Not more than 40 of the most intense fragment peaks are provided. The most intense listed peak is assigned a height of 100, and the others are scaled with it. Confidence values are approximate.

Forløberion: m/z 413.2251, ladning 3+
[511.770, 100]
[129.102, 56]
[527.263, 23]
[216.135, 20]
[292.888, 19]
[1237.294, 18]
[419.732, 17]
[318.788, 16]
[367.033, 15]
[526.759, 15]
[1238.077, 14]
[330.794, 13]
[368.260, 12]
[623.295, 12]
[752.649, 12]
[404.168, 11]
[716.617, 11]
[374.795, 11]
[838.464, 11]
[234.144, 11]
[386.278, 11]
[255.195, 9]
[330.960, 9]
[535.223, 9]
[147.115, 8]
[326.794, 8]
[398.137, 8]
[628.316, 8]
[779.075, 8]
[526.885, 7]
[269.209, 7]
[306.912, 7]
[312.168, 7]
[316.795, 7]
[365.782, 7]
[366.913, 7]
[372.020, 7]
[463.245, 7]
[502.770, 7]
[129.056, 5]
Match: SKPSPLTHQSR
Confidence in the match: near certain, 99%
Mods: none
Elemental formula: C52H88N18O17
Calculated mass: 1236.6575 Da
Mass error: -3.2 ppm
Intensity explained: 34%
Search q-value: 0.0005
Protein: Translation initiation factor eIF2B subunit epsilon (CEY00_Acc09436, A0A2R6RBE1)
Protein positions: 166-176
Taxon: Actinidia chinensis
Neutral mass: 1236.653 Da
Ions assigned:
| m/z | ion |
|---|---|
| 527.263 | y4 |
| 628.316 | y5 |
| 838.464 | y7 |
| 419.732 | y7^2+ |
| 463.245 | y8^2+ |
| 511.770 | y9^2+ |
| 216.135 | b2 |
| 502.770 | y9-H2O^2+ |

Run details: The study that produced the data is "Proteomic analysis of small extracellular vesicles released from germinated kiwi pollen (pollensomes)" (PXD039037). Sample from Actinidia chinensis. Sample details: material: extracellular vesicles from pollen; treatment: germinated pollen; medium: germination medium (10% sucrose, boric acid, calcium nitrate). For digestion, trypsin was used. Acquisition was done on TripleTOF 6600.